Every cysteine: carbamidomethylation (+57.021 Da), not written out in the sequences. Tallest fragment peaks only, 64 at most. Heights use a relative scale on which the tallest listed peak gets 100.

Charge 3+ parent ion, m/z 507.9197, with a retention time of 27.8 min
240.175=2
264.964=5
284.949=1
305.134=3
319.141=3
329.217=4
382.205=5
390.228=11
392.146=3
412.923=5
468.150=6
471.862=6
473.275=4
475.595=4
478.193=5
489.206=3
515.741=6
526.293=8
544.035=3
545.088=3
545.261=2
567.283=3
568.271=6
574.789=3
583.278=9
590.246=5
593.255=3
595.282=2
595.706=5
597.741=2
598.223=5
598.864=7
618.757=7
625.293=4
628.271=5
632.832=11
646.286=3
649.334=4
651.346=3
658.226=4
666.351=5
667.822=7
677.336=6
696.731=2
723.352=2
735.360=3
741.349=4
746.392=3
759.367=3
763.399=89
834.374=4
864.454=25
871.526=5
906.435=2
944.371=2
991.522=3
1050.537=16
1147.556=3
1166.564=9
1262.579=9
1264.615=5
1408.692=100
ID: LGSVDWTPFEDKK (good, 90%)
Elemental formula: C70H104N16O22
Cleavages seen: 8 of 12
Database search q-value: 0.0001
Measured neutral mass: 1520.737 Da
Residues whose order the peaks leave open: G2-S3, F9-E10, D11-K13
Peak assignments:
240.175=2 [none]
264.964=5 [none]
284.949=1 [none]
305.134=3 [none]
319.141=3 [none]
329.217=4 [none]
382.205=5 [y6²⁺]
390.228=11 [y3]
392.146=3 [internal FED]
412.923=5 [none]
468.150=6 [none]
471.862=6 [none]
473.275=4 [none]
475.595=4 [none]
478.193=5 [none]
489.206=3 [none]
515.741=6 [none]
526.293=8 [none]
544.035=3 [none]
545.088=3 [none]
545.261=2 [none]
567.283=3 [none]
568.271=6 [none]
574.789=3 [none]
583.278=9 [y9²⁺]
590.246=5 [none]
593.255=3 [none]
595.282=2 [none]
595.706=5 [none]
597.741=2 [none]
598.223=5 [none]
598.864=7 [none]
618.757=7 [none]
625.293=4 [none]
628.271=5 [none]
632.832=11 [none]
646.286=3 [none]
649.334=4 [none]
651.346=3 [none]
658.226=4 [none]
666.351=5 [y5]
667.822=7 [y11-NH3²⁺]
677.336=6 [none]
696.731=2 [none]
723.352=2 [none]
735.360=3 [none]
741.349=4 [b7-H2O]
746.392=3 [none]
759.367=3 [b7]
763.399=89 [y6]
834.374=4 [none]
864.454=25 [y7]
871.526=5 [none]
906.435=2 [none]
944.371=2 [none]
991.522=3 [none]
1050.537=16 [y8]
1147.556=3 [y9-H2O]
1166.564=9 [none]
1262.579=9 [none]
1264.615=5 [y10]
1408.692=100 [y12]

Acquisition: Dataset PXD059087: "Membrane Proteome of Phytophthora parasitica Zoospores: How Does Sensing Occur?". The biological source of the sample is Phytophthora nicotianae. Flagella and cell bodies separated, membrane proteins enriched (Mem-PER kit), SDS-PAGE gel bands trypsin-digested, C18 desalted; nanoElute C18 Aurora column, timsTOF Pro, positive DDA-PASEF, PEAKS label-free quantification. Sample conditions: material: zoospore flagella membrane fraction; time: zoospore stage; medium: V8 liquid medium, then 2% water agar for 7 days, zoospores released in water; extract: membrane-enriched (Mem-PER), SDS-PAGE gel band in-gel tryptic digest. Protease: trypsin. The mass spectrometer used for acquisition was timsTOF Pro.